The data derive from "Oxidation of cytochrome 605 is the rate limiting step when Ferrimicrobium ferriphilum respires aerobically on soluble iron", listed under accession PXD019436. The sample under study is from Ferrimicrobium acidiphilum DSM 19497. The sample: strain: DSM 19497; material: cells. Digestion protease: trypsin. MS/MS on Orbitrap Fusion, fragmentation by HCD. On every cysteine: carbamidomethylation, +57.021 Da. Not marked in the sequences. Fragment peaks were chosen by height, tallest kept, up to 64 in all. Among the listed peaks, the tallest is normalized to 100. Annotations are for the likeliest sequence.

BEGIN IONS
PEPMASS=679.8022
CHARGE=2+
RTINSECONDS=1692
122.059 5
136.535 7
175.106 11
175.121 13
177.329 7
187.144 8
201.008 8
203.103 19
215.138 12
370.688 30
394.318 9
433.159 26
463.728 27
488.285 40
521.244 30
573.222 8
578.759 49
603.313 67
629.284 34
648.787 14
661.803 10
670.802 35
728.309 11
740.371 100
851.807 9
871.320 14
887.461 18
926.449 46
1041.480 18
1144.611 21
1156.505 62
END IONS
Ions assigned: 175.121: y1 +R | 488.285: y4 +AIE | 603.313: y5 +D | 740.371: y6 +H | 370.688: y6^2 | 926.449: y7 +W | 463.728: y7^2 | 1041.480: y8 +D | 521.244: y8^2 | 1156.505: y9 +D | 578.759: y9^2 | 629.284: y10^2 +T | 203.103: b2 +TT | 433.159: b4 +DD | 871.320: b7 +WHD | 175.106: a2 | 670.802: p-H2O^2
Suggested sequence: TTDDWHDAIER (99%)
PTMs: none
Molecular formula: C57H83N17O22
Monoisotopic mass: 1357.5899 Da
Precursor error: -0.0 ppm
Intensity explained: 81%
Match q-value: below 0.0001
From protein: dTDP-4-dehydrorhamnose reductase (rfbD, A0A0D8FYH8)
Protein positions: 270-280
Taxon: Ferrimicrobium acidiphilum
Measured neutral mass: 1357.590 Da
Order not fixed by the main ion series: A8-E10